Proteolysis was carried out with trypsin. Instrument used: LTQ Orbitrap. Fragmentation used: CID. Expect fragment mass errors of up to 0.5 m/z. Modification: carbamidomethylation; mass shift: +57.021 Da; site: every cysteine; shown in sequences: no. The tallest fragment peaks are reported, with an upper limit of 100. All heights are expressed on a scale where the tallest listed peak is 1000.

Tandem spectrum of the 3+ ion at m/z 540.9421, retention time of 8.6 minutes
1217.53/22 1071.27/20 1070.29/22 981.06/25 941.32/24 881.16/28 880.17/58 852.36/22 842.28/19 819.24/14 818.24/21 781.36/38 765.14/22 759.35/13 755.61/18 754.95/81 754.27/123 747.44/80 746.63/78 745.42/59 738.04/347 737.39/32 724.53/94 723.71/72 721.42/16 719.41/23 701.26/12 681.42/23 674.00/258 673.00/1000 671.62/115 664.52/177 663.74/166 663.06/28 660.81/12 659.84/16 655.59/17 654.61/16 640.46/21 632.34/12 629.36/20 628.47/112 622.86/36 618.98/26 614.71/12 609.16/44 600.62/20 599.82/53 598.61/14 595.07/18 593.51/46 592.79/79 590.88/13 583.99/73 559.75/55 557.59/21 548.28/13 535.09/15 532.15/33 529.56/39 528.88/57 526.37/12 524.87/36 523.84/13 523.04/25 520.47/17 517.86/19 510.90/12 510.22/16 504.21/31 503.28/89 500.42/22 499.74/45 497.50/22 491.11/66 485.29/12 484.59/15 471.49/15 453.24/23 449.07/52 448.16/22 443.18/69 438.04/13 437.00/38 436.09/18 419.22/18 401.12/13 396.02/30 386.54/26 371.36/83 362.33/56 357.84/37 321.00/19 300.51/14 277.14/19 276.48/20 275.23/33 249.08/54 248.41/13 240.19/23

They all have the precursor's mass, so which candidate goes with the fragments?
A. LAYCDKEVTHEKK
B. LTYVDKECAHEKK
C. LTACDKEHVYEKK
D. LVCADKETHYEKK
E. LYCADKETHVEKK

E.

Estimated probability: 99%
What each peak is:
  249.08 a2
  275.23 y2
  371.36 y6(2+)
  499.74 y8(2+)
  503.28 y4
  504.21 y4+i
  559.75 b9(2+)
  592.79 y10(2+)
  640.46 y5
  663.74 y11-H2O(2+)
  673.00 y11(2+)
  724.53 y6-NH3
  738.04 b12(2+)
  754.27 y12(2+)
  1217.53 b10